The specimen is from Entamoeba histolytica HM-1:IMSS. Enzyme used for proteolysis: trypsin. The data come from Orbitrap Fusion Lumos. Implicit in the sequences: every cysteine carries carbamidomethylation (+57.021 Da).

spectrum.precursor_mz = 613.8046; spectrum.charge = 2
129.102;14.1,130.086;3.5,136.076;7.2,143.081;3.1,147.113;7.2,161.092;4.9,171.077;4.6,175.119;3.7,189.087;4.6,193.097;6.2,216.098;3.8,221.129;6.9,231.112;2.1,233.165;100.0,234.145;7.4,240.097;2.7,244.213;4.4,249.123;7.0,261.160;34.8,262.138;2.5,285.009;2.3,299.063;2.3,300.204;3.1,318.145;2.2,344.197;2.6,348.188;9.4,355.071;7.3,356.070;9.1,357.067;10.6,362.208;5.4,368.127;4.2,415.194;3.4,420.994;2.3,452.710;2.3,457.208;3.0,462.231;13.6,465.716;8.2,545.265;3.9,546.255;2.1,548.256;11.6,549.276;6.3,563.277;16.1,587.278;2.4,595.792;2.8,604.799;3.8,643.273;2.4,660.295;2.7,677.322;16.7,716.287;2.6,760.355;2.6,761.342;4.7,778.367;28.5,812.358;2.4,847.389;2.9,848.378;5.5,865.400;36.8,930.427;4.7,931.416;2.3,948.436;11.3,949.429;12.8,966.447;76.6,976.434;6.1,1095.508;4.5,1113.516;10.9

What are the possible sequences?
LFTSTNTNNSK
Estimated probability: 0.99
Runners-up: none

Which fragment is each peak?
147.11 = y1, 234.15 = y2, 348.19 = y3, 462.23 = y4, 563.28 = y5, 677.32 = y6, 778.37 = y7, 865.40 = y8, 966.45 = y9, 1113.52 = y10, 261.16 = b2, 362.21 = b3, 129.10 = y1-H2O, 130.09 = y1-NH3, 545.27 = y5-H2O, 546.26 = y5-NH3, 660.30 = y6-NH3, 760.36 = y7-H2O, 761.34 = y7-NH3, 847.39 = y8-H2O, 848.38 = y8-NH3, 948.44 = y9-H2O, 949.43 = y9-NH3, 1095.51 = y10-H2O, 548.26 = y10-H2O++, 344.20 = b3-H2O, 976.43 = b9-NH3, 233.17 = a2, 604.80 = parent-H2O++, 161.09 = int TS-CO, 171.08 = int TS-H2O, 189.09 = int TS, 216.10 = int TN, 221.13 = int FT-CO, 231.11 = int FT-H2O, 249.12 = int FT

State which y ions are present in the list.
y1, y2, y3, y4, y5, y6, y7, y8, y9 and y10.

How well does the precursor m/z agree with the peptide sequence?
Calculated m/z: 613.8042; error: +0.6 ppm.